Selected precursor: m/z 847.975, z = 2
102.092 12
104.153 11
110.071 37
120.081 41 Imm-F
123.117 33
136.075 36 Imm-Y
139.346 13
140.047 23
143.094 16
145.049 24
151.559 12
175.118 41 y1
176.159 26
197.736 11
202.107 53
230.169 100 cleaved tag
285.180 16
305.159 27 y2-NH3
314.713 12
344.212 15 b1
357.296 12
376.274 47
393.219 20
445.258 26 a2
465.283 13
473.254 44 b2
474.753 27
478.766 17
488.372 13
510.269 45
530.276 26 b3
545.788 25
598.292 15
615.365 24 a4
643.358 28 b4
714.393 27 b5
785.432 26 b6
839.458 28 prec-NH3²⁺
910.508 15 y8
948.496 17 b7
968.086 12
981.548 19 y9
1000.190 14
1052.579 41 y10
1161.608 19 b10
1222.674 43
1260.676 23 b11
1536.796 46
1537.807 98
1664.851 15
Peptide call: [TMT6plex]-NEGIAAYAAAVLFR
Estimated probability: 99%
Close rivals: none in contention
PTMs: a TMT 6/10/11-plex tag on the N-terminus
Chemical formula: C75[13C]4H124N19[15N]O21
Observed mass: 1693.935 Da
Stretches of unproven order: L12-F13

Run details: The biological material was derived from Nematostella vectensis. Experimental condition: material: decellularized mesoglea (extracellular matrix). Enzymatic digestion was performed using trypsin. Data were collected on Q Exactive.